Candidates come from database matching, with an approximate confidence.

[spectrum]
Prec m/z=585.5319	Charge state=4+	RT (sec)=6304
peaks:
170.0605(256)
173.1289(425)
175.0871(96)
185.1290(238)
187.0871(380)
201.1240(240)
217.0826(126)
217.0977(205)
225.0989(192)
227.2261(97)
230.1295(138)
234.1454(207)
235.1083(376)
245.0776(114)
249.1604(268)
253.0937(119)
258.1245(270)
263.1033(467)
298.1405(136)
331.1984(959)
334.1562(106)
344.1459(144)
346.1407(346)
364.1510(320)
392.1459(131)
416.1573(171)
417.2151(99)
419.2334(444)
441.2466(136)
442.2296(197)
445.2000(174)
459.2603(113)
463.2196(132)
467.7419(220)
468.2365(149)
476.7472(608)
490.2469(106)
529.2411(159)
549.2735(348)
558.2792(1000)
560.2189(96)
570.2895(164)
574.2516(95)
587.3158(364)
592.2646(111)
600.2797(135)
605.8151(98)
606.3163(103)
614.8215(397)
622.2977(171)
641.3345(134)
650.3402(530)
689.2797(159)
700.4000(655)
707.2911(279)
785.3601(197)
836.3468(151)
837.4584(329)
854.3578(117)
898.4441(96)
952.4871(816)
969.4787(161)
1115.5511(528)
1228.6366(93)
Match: FDTVEDFWALYN(deam)HIQQPSK (confidence 99%)
PTMs: deamidation on N12
Theoretical neutral mass: 2338.0906 Da
Share of listed intensity explained: 84%
Bond coverage: 16 of 18
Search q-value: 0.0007
Protein match: Eukaryotic translation initiation factor 4E family member 1c isoform X1 (eif4e1c, A0AC58H109)
Location: 79-97
Observed mass: 2338.098 Da
Assignments: 173.13 -> int. TV-CO, 185.13 -> int. AL, 201.12 -> int. TV, 217.08 -> int. DT, 225.10 -> int. N(deam)H-CO, 230.13 -> y4++, 234.15 -> y2, 235.11 -> a2, 245.08 -> int. ED, 253.09 -> int. N(deam)H, 258.12 -> int. WA, 263.10 -> b2, 331.20 -> y3, 334.16 -> int. FW, 344.15 -> int. VED, 346.14 -> b3-H2O, 364.15 -> b3, 392.15 -> int. EDF, 416.16 -> int. YN(deam)H, 419.23 -> y7++, 441.25 -> y4-H2O, 442.23 -> y4-NH3, 459.26 -> y4, 463.22 -> b4, 467.74 -> y8-H2O++, 468.24 -> y8-NH3++, 476.75 -> y8++, 529.24 -> int. LYN(deam)H, 549.27 -> y9-H2O++, 558.28 -> y9++, 570.29 -> y5-NH3, 574.25 -> b5-H2O, 587.32 -> y5, 592.26 -> b5, 605.82 -> y10-H2O++, 606.32 -> y10-H2O++ 13C, 614.82 -> y10++, 641.33 -> y11-H2O++, 650.34 -> y11++, 689.28 -> b6-H2O, 700.40 -> y6, 707.29 -> b6, 836.35 -> b7-H2O, 837.46 -> y7, 854.36 -> b7, 952.49 -> y8, 1115.55 -> y9, 1228.64 -> y10

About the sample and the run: The sample was sourced from Danio rerio. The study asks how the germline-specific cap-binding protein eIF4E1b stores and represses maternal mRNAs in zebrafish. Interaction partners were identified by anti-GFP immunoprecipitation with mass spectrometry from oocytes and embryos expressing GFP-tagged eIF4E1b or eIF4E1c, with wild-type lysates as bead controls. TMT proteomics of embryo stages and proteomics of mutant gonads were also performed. Proteins were subjected to digestion with trypsin. Note that fragmentation was by HCD.